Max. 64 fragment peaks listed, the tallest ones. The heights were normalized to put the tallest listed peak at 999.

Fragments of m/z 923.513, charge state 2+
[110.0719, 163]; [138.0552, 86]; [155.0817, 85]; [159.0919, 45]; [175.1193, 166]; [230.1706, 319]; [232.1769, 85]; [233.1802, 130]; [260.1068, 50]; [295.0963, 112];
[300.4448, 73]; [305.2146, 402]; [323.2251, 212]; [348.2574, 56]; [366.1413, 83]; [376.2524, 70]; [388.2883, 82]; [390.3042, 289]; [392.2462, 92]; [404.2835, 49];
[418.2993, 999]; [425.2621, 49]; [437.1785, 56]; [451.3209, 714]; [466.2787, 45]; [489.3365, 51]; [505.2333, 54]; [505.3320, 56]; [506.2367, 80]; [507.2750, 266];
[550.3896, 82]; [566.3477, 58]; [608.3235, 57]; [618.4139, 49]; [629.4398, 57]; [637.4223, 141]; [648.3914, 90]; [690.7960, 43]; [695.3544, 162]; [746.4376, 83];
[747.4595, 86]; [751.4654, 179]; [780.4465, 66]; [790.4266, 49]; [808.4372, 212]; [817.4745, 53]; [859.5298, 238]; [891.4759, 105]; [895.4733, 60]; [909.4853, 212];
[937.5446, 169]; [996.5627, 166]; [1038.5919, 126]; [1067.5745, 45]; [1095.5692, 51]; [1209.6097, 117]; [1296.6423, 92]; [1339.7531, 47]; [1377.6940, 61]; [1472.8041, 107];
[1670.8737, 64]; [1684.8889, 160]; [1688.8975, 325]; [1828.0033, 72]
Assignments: 451.3209 is y1; 550.3896 is y2; 637.4223 is y3; 751.4654 is y4; 937.5446 is y5; 1038.5919 is y6; 1339.7531 is y9; 392.2462 is b1; 507.2750 is b2; 608.3235 is b3; 695.3544 is b4; 808.4372 is b5; 909.4853 is b6; 1095.5692 is b7; 1209.6097 is b8; 1296.6423 is b9; 790.4266 is b5-H2O; 891.4759 is b6-H2O; 1377.6940 is b10-H2O; 780.4465 is a5; 1067.5745 is a7; 159.0919 is imm(W); 305.2146 is intact tag
Call: (+304.21)-SDTSLTWNSVK(+304.21), probability 99%
Modified residues: a TMTpro tag on the N-terminus and a TMTpro tag on K11
Elemental formula: C69[13C]14H134N16[15N]4O26
Calculated monoisotopic mass: 1845.0129 Da
Explained intensity: 40%
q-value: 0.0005
From protein: Lactotransferrin (LTF, P02788)
Protein's organism: Homo sapiens
Measured neutral mass: 1845.011 Da

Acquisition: Organism of origin: Homo sapiens. Heart tissue reduced/alkylated (TCEP, chloroacetamide), SP3 Lys-C/trypsin digestion, TiO2 then Fe-NTA phosphopeptide enrichment, TMTpro labelling, high-pH reversed-phase fractionation into 12 fractions, nanoLC C18 on Q Exactive HF-X, DDA top15 HCD. The protein sample was treated with trypsin for digestion. The mass spectrometer was Q Exactive HF-X. Fragment peaks have been charge-reduced to 1+ wherever their charge could be determined.